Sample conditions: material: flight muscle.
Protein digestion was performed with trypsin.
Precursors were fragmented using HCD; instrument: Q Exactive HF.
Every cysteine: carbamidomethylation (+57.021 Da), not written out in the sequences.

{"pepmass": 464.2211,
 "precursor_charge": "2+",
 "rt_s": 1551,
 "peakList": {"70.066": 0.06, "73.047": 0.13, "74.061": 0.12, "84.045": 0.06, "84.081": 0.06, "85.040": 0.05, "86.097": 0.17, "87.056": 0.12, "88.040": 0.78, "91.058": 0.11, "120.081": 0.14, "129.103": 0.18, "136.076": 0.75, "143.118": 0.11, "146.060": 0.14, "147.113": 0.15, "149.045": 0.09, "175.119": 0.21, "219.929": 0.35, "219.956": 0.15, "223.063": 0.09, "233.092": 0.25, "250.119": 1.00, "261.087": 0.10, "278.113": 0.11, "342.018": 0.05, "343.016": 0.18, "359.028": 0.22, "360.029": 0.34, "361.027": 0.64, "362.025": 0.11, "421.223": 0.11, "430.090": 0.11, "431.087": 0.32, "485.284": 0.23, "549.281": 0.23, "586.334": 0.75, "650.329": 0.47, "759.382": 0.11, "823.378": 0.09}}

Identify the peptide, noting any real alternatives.
NYTQM[Oxidation]VR
Posterior probability: 99%

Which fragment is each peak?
{"175.119": "y1", "421.223": "y3", "549.281": "y4", "650.329": "y5", "278.113": "b2", "485.284": "y4-CH4SO", "586.334": "y5-CH4SO", "261.087": "b2-NH3", "87.056": "a1", "250.119": "a2", "74.061": "immonium T", "84.045": "immonium Q-NH3", "136.076": "immonium Y"}

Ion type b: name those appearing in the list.
b2.

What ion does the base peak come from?
m/z: 250.119 | Ion: a2 | Description: the first 2 residues (NY), charge 1+, minus CO